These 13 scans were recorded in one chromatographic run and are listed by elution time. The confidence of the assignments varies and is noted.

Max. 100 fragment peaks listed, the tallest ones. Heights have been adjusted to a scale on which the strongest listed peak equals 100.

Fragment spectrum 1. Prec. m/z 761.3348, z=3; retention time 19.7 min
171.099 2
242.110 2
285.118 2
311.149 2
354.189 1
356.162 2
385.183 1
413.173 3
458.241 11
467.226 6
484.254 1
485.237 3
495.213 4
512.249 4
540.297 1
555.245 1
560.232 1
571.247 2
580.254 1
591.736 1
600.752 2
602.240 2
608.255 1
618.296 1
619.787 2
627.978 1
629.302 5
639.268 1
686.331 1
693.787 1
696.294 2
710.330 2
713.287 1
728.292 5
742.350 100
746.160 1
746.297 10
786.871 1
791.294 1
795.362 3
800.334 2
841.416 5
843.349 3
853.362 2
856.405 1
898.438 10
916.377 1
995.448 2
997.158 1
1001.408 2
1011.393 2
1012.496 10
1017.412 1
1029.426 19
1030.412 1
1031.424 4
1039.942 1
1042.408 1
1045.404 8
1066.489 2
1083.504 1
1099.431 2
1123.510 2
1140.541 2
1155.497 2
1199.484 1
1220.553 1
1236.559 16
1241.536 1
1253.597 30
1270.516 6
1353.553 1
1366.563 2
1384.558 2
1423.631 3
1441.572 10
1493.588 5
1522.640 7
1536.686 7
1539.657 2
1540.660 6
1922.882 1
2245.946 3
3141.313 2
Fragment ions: 458.241: y4, 629.302: y6, 742.350: y7, 841.416: y8, 898.438: y9, 1012.496: y10, 1083.504: y11, 1140.541: y12, 1253.597: y13, 1536.686: y16, 602.240: b6, 746.297: b8, 843.349: b9, 1029.426: b11, 1199.484: b13, 1270.516: b14, 1384.558: b15, 1441.572: b16, 1540.660: b17, 555.245: y5-NH3, 995.448: y10-NH3, 1066.489: y11-NH3, 1123.510: y12-NH3, 1236.559: y13-NH3, 618.296: y13-H2O^2+, 1039.942: y22-NH3^2+, 728.292: b8-H2O, 413.173: b9-H2O^2+, 1011.393: b11-H2O, 591.736: b13-NH3^2+, 1366.563: b15-H2O, 1522.640: b17-H2O, 285.118: internal P(+15.99)GN, 512.249: internal P(+15.99)GANGV
Candidate: GEDGKDGSPGEP(+15.99)GANGVP(+15.99)GNPGER 0.75

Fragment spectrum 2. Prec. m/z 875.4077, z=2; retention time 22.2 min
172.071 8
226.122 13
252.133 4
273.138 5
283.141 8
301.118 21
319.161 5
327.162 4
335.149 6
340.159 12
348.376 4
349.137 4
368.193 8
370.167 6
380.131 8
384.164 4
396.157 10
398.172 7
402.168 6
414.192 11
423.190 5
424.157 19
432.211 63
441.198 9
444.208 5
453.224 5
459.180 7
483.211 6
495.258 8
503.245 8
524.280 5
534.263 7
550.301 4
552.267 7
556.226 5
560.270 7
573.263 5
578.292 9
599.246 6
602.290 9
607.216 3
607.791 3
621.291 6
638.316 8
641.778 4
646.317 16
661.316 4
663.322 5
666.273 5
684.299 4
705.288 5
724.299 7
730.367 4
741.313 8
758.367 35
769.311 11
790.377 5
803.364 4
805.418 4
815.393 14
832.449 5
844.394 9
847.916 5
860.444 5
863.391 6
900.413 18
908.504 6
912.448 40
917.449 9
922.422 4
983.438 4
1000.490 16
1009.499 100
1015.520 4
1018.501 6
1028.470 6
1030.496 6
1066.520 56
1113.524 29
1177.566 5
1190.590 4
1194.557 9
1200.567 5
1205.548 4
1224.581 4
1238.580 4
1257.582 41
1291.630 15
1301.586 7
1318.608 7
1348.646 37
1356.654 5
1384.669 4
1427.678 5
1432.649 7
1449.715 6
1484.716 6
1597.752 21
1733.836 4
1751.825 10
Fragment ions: 319.161: y3, 432.211: y4, 503.245: y5, 560.270: y6, 661.316: y7, 758.367: y8, 815.393: y9, 912.448: y10, 1009.499: y11, 1066.520: y12, 1194.557: y13, 1291.630: y14, 646.317: y14^2+, 1348.646: y15, 1449.715: y16, 172.071: b2, 301.118: b3, 402.168: b4, 459.180: b5, 556.226: b6, 684.299: b7, 741.313: b8, 1318.608: b15, 414.192: y4-H2O, 1177.566: y13-NH3, 1432.649: y16-NH3, 666.273: b7-H2O, 724.299: b8-NH3, 1301.586: b15-NH3, 252.133: internal GPP, 283.141: internal GPQ
Candidate: NGETGPQGPPGPTGAP(+15.99)GDK 0.90

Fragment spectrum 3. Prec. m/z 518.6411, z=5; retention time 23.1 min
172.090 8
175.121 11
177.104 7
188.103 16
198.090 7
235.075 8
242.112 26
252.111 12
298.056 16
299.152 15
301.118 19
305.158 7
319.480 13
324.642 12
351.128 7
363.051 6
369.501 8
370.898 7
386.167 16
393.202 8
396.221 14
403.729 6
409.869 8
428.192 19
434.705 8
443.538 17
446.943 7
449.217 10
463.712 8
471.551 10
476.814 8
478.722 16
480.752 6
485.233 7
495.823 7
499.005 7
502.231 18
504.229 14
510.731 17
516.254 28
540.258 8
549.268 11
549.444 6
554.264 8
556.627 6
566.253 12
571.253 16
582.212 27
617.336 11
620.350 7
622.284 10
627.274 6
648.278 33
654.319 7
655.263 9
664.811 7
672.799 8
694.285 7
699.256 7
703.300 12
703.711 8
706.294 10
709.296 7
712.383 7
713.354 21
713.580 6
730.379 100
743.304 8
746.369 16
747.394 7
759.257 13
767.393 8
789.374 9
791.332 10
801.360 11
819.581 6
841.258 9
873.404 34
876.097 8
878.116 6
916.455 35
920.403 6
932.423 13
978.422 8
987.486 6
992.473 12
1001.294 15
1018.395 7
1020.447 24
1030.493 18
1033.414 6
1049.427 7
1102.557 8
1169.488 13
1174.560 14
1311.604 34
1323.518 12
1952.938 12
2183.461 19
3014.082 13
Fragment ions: 175.121: y1, 617.336: y6, 730.379: y7, 916.455: y9, 1030.493: y10, 664.811: y13^2+, 443.538: y13^3+, 648.278: b7, 324.642: b7^2+, 1020.447: b11, 510.731: b11^2+, 172.090: y3-H2O^2+, 712.383: y7-H2O, 713.354: y7-NH3, 1311.604: y13-NH3, 428.192: b10-H2O^2+, 622.284: b14-H2O^2+, 978.422: b21-NH3^2+, 242.112: internal P(+15.99)GA
Candidate: GEHGPP(+15.99)GPAGFP(+15.99)GAP(+15.99)GQNGEP(+15.99)GAKGER 0.35

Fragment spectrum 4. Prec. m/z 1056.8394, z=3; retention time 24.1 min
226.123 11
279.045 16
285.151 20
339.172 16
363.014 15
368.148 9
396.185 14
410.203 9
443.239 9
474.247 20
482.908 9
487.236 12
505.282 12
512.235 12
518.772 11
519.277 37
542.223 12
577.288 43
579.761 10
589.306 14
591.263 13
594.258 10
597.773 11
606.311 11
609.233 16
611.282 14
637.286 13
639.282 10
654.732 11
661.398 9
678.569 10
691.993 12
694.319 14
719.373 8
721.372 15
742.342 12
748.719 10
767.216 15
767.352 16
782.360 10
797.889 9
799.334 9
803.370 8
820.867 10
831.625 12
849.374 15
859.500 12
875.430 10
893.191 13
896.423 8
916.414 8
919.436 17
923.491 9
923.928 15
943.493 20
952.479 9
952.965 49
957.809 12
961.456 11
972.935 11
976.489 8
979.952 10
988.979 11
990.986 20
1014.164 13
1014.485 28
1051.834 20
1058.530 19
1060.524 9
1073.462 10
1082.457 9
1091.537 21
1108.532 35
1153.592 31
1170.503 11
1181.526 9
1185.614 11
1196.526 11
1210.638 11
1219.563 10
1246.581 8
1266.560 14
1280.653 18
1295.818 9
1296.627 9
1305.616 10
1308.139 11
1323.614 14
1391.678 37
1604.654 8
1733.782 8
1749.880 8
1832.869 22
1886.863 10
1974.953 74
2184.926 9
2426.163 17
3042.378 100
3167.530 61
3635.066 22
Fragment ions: 943.493: y9, 1153.592: y11, 1210.638: y12, 1749.880: y19, 875.430: y19^2+, 952.479: y21^2+, 1974.953: y22, 1108.532: y25^2+, 742.342: b8, 597.773: b14^2+, 1733.782: b21, 979.952: b24^2+, 1886.863: y21-NH3, 1014.485: y23-H2O^2+
Candidate: GAP(+15.99)GEKGEGGPP(+15.99)GAAGPP(+15.99)GGSGPAGPP(+15.99)GP(+15.99)QGVKGER 0.30

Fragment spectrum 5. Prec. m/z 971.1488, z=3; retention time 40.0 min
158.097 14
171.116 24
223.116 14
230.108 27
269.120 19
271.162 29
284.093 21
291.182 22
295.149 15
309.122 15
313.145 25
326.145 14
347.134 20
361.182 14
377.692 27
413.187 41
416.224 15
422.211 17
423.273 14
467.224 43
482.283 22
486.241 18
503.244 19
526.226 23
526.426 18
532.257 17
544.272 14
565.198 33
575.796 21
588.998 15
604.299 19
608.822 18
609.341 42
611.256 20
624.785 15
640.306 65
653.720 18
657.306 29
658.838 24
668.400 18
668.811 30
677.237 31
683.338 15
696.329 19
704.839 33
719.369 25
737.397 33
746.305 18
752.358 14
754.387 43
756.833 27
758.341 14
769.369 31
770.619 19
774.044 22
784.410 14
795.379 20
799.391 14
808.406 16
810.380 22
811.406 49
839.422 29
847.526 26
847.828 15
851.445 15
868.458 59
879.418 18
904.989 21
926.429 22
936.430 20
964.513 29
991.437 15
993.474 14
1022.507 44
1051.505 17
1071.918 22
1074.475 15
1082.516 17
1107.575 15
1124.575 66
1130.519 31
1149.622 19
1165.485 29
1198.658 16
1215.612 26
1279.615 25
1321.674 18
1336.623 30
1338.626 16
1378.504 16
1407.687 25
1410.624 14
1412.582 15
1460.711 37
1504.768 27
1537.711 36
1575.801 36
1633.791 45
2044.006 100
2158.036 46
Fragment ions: 754.387: y8, 377.692: y8^2+, 811.406: y9, 1279.615: y14, 640.306: y14^2+, 1336.623: y15, 668.811: y15^2+, 1407.687: y16, 2044.006: y24, 769.369: b8, 868.458: b9, 1022.507: b11, 1504.768: b17, 1575.801: b18, 2158.036: b25, 1460.711: y17-H2O, 467.224: b5-H2O, 752.358: b8-NH3, 503.244: b11-NH3^2+, 808.406: b19-NH3^2+, 326.145: internal GPNG, 526.226: internal P(+15.99)SGPNG
Candidate: GP(+15.99)KGENGIVGPTGPVGAAGP(+15.99)SGPNGPP(+15.99)GPAGSR 0.30

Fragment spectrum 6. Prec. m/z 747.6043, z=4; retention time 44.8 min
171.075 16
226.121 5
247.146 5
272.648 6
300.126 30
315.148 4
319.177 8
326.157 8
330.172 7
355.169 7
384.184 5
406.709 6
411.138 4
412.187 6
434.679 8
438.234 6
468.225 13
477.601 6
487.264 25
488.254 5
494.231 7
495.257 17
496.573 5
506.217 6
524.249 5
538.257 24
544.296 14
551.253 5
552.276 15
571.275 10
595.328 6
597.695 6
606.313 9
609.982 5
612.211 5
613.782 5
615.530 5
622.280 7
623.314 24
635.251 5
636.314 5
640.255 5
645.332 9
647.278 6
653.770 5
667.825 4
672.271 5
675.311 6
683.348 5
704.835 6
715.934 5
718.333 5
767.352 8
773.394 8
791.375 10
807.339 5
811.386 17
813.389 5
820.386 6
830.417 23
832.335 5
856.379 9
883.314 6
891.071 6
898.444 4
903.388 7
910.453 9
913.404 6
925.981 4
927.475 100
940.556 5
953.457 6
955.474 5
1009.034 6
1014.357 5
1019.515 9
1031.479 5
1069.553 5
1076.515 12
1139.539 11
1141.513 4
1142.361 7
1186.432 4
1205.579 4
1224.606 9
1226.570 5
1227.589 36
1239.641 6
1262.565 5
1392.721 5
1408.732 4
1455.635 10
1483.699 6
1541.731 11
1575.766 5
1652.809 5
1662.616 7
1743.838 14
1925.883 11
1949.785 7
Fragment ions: 319.177: y3, 487.264: y5, 272.648: y6^2+, 645.332: y7, 773.394: y8, 830.417: y9, 927.475: y10, 1226.570: y13, 613.782: y13^2+, 1483.699: y16, 495.257: b6, 552.276: b7, 623.314: b8, 1575.766: b18, 813.389: y9-NH3, 406.709: y9-H2O^2+, 910.453: y10-NH3, 1205.579: b14-NH3, 1743.838: b20-H2O, 226.121: internal GPA, 412.187: internal EPGQ, 438.234: internal PP(+15.99)GAV
Candidate: GPP(+15.99)GAVGAP(+15.99)GPQGFQGPAGEP(+15.99)GEPGQTGPAGSR 0.20; GP(+15.99)PGAVGAP(+15.99)GPQGFQGPAGEP(+15.99)GEPGQTGPAGSR 0.10

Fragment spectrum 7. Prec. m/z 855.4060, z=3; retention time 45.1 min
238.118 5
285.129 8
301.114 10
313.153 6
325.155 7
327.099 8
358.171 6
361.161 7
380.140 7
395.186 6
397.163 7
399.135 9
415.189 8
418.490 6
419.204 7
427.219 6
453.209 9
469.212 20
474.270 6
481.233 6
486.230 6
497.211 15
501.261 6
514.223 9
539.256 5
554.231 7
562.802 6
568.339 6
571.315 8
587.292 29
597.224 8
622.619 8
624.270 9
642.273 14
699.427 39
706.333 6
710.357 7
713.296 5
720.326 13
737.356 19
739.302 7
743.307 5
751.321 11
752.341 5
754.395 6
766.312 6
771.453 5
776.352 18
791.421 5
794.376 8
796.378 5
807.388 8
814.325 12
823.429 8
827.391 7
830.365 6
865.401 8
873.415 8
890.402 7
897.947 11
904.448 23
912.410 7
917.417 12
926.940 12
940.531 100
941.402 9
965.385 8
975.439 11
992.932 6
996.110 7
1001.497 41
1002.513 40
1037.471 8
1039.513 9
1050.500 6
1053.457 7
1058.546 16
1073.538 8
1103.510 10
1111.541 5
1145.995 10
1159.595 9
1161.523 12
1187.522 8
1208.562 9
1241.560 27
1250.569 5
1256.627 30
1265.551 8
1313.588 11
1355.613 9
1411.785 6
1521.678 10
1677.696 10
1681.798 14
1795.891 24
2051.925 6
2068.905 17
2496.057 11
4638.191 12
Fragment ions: 474.270: y6, 904.448: y10, 1001.497: y11, 501.261: y11^2+, 1058.546: y12, 1159.595: y13, 1256.627: y14, 1681.798: y19, 897.947: y20^2+, 514.223: b6, 642.273: b8, 1053.457: b13, 327.099: b4-NH3, 554.231: b7-NH3, 624.270: b8-H2O, 752.341: b10-H2O, 486.230: a6
Candidate: GNDGAVGAAGP(+15.99)P(+15.99)GPTGPTGPP(+15.99)GFP(+15.99)GAAGAK 0.20; GNDGAVGAAGPP(+15.99)GP(+15.99)TGPTGPP(+15.99)GFP(+15.99)GAAGAK 0.15

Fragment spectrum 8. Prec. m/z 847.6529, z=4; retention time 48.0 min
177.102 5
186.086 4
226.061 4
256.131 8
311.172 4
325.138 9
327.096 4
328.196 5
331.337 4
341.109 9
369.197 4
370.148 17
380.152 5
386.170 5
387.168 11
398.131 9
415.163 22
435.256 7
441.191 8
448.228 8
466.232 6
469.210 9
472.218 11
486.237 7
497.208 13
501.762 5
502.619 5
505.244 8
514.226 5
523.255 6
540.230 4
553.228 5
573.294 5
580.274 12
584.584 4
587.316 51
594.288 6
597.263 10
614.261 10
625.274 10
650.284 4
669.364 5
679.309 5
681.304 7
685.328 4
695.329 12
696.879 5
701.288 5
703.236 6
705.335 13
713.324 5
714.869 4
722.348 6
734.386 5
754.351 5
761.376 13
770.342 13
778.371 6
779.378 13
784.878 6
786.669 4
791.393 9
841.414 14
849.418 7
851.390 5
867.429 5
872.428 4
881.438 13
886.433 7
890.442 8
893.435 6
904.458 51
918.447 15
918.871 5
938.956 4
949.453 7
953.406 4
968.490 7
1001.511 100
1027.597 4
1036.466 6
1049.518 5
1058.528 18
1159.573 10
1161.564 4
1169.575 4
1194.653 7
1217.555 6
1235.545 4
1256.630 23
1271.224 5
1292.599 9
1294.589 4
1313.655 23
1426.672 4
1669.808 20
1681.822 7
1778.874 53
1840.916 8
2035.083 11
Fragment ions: 1256.630: y14, 1313.655: y15, 872.428: y19^2+, 1840.916: y20, 949.453: y21^2+, 415.163: b5, 514.226: b6, 713.324: b9, 770.342: b10, 1235.545: b15, 1292.599: b16, 968.490: y10-H2O, 705.335: y16-NH3^2+, 778.371: y17-H2O^2+, 327.096: b4-NH3, 398.131: b5-NH3, 497.208: b6-NH3, 553.228: b7-H2O, 1217.555: b15-H2O, 685.328: a9
Candidate: GNDGAVGAAGPP(+15.99)GPTGPTGPP(+15.99)GFP(+15.99)GAAGAKGEAGP(+15.99)QGAR 0.35

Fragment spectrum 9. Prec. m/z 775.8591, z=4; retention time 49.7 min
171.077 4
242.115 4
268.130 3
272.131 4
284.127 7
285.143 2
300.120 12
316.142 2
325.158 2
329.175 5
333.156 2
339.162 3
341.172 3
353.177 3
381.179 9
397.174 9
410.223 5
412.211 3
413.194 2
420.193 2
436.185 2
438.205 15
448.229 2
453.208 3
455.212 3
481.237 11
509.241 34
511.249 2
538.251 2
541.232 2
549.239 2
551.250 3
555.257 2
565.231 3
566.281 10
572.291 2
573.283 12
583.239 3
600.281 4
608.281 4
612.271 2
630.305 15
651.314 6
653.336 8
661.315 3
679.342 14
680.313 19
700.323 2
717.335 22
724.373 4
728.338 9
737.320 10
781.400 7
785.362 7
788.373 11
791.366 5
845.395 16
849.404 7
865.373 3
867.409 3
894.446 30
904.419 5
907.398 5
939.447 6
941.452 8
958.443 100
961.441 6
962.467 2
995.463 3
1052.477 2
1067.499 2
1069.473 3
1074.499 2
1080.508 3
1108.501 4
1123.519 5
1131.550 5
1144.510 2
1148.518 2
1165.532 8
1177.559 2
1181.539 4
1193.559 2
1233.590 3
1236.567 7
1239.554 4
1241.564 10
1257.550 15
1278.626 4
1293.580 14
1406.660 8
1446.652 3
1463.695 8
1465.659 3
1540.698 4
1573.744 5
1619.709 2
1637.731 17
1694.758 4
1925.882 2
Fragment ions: 573.283: y5, 630.305: y6, 717.335: y7, 788.373: y8, 845.395: y9, 958.443: y10, 1144.510: y12, 1241.564: y13, 1637.731: y17, 1694.758: y18, 1465.659: y31^2+, 679.342: b8, 849.404: b10, 1131.550: b13, 1278.626: b14, 1406.660: b15, 1463.695: b16, 653.336: y7-CH4SO, 724.373: y8-CH4SO, 781.400: y9-CH4SO, 894.446: y10-CH4SO, 1069.473: y11-H2O, 1080.508: y12-CH4SO, 1177.559: y13-CH4SO, 1619.709: y17-H2O, 242.115: internal P(+15.99)GA, 268.130: internal P(+15.99)GP, 284.127: internal GEP, 300.120: internal P(+15.99)GE, 333.156: internal QGF, 381.179: internal P(+15.99)GPP(+15.99), 397.174: internal PP(+15.99)GE, 453.208: internal P(+15.99)GPQG, 509.241: internal P(+15.99)GPP(+15.99)GA, 551.250: internal PP(+15.99)GEPG, 583.239: internal P(+15.99)GEPGE, 600.281: internal P(+15.99)GPQGF
Candidate: GLP(+15.99)GPP(+15.99)GAP(+15.99)GPQGFQGPP(+15.99)GEPGEP(+15.99)GASGPM(+15.99)GPR 0.55; GLP(+15.99)GP(+15.99)PGAP(+15.99)GPQGFQGPPGEP(+15.99)GEP(+15.99)GASGPM(+15.99)GPR 0.10

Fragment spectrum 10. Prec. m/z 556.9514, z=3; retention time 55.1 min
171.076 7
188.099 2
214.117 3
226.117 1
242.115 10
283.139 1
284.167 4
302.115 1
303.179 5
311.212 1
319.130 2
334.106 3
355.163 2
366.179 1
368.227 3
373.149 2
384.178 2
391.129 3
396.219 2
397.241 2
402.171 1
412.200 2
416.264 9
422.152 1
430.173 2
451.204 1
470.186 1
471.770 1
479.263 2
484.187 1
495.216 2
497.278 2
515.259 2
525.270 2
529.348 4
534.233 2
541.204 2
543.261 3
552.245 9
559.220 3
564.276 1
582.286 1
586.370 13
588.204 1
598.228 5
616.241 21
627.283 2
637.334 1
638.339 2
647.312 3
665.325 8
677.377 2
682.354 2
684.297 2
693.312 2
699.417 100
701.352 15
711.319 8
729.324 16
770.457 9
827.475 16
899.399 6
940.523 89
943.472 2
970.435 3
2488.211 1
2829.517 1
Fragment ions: 303.179: y3, 416.264: y4, 529.348: y5, 586.370: y6, 699.417: y7, 770.457: y8, 827.475: y9, 940.523: y10, 334.106: b3, 391.129: b4, 559.220: b6, 616.241: b7, 729.324: b8, 899.399: b10, 970.435: b11, 541.204: b6-H2O, 552.245: b7-CH4SO, 598.228: b7-H2O, 665.325: b8-CH4SO, 711.319: b8-H2O, 171.076: internal P(+15.99)G, 242.115: internal P(+15.99)GA, 283.139: internal GPAG, 355.163: internal P(+15.99)GAP(+15.99), 525.270: internal P(+15.99)GAP(+15.99)GL
Candidate: GEM(+15.99)GPAGIP(+15.99)GAP(+15.99)GLLGAR 0.90

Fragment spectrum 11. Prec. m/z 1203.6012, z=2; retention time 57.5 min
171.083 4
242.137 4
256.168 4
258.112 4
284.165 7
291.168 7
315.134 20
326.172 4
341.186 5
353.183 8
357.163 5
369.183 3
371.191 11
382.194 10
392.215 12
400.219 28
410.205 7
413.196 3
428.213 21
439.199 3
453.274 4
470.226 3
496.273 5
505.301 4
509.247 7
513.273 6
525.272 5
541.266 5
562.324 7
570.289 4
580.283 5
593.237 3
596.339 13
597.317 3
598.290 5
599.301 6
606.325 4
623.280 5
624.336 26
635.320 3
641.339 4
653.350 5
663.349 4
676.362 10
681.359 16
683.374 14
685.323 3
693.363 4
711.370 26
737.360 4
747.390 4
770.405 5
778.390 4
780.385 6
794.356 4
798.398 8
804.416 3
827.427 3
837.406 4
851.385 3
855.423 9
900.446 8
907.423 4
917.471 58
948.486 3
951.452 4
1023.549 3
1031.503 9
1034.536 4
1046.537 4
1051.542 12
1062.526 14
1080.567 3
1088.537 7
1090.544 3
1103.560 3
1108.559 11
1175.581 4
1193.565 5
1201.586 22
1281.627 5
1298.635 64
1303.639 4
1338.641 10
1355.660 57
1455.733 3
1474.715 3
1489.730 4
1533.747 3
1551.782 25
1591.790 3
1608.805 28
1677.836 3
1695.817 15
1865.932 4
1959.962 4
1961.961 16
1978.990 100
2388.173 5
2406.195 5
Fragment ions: no ion series assigned
Candidate: unknown

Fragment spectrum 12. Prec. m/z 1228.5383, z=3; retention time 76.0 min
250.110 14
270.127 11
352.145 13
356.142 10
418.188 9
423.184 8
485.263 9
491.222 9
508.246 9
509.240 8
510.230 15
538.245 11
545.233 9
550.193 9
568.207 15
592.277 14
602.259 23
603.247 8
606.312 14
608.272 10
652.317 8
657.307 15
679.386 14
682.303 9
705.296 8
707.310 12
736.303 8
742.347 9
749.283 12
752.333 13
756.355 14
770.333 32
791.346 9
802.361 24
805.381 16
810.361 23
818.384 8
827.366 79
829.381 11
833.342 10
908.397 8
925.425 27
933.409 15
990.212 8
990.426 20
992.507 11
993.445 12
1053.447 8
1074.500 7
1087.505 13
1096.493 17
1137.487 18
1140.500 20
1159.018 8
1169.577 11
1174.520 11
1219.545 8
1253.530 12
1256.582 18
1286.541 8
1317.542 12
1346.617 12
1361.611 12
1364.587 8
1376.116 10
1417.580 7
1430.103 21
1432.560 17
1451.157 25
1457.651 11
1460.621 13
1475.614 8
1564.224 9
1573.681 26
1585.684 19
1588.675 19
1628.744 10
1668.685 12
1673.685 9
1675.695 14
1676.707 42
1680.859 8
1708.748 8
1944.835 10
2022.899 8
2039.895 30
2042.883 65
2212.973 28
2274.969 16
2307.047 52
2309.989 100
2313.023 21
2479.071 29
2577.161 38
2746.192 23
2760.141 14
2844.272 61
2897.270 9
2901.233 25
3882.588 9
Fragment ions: 657.307: y5, 933.409: y7, 990.426: y8, 1137.487: y9, 1673.685: y15, 2760.141: y27, 1457.651: y29^2+, 545.233: b6, 602.259: b7, 770.333: b9, 827.366: b10, 1361.611: b16, 1628.744: b19, 1286.541: y25-H2O^2+, 2897.270: y29-NH3, 752.333: b9-H2O, 1174.520: b14-NH3, 742.347: a9
Candidate: GSQGSQGPAGPP(+15.99)GPP(+15.99)GPP(+15.99)GP(+15.99)P(+15.99)GVSGGGYDFGFEGDFYR 0.20; GSQGSQGPAGPP(+15.99)GPP(+15.99)GP(+15.99)P(+15.99)GPP(+15.99)GVSGGGYDFGFEGDFYR 0.10

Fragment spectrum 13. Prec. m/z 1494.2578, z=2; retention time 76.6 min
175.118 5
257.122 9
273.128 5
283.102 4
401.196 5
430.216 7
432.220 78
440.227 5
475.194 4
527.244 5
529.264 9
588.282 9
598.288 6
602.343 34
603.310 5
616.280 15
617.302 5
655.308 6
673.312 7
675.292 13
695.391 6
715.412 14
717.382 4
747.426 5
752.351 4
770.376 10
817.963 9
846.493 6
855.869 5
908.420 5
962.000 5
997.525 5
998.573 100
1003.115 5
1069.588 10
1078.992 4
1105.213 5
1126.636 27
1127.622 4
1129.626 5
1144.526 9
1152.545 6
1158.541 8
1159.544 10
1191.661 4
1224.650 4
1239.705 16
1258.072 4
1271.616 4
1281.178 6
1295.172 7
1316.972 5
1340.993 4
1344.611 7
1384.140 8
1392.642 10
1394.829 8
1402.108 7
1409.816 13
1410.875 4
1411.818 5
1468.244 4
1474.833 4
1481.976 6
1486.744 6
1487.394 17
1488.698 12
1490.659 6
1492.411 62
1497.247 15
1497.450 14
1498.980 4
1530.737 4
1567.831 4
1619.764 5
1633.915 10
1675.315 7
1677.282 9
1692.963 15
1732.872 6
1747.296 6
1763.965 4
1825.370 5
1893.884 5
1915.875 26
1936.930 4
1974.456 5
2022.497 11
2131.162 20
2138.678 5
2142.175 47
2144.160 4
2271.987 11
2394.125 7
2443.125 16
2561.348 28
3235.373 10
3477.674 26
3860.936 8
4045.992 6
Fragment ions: 175.118: y1, 432.220: y4, 715.412: y7, 998.573: y10, 1069.588: y11, 1126.636: y12, 1239.705: y13, 1409.816: y15, 817.963: y17^2+, 2131.162: y23, 527.244: internal P(+15.99)GTTGP
Candidate: GPSGEP(+15.99)GTTGPP(+15.99)GTAGPQGLLGAP(+15.99)GILGLP(+15.99)GSR 0.35

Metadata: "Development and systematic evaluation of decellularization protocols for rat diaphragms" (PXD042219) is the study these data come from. Species: Rattus norvegicus. Digestion of the proteins employed trypsin. What were the spectra measured on? impact II.